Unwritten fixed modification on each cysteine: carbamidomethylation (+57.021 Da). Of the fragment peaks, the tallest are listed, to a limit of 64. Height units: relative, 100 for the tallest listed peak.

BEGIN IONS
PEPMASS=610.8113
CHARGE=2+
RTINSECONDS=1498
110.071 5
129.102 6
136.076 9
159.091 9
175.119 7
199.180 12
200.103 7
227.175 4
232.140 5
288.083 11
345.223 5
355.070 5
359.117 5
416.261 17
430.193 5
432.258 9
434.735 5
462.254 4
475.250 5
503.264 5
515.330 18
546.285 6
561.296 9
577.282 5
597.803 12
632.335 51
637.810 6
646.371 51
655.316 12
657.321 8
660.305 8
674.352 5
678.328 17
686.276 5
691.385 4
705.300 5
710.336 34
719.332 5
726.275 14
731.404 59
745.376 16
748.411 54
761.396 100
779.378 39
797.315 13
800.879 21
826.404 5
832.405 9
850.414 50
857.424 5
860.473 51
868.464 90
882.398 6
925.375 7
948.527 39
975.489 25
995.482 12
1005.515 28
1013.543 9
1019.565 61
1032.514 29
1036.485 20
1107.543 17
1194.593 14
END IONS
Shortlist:
- LAWATTDDSLK (confidence 90%)
Modifications: none; Calculated mass: 1219.6085 Da; Mass error: -0.3 ppm; Explained intensity: 15%; Cleavages seen: 7 of 10; From protein: RRM domain-containing protein (PPAR00522_LOCUS21286, A0A7S0VK70); Location: 153-163; Order taken from the database: D8-K11
Marked peaks: 129.102 -> y_1-H2O+ | 159.091 -> immonium W | 462.254 -> y_4+ | 577.282 -> y_5+ | 678.328 -> y_6+ | 779.378 -> y_7+ | 832.405 -> y_8-H2O+ | 850.414 -> y_8+ | 1036.485 -> y_9+ | 1107.543 -> y_10+
Probable co-eluting peptide: AQASIGFGNVVR, 2+, precursor 609.83. Ions: 175.119 -> y_1+ | 200.103 -> b_2+ | 691.385 -> y_6+ | 748.411 -> y_7+ | 948.527 -> y_9+ | 1019.565 -> y_10+

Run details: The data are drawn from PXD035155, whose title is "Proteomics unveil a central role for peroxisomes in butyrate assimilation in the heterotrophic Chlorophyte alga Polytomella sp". The sample was taken from Polytomella sp. SAG 198.80. Experimental condition: strain: SAG 198.80; material: cells; medium: HBP medium with butyrate (1 gC/L); time: exponential growth phase. For digestion, trypsin was used. The mass spectrometer used for acquisition was Q Exactive HF.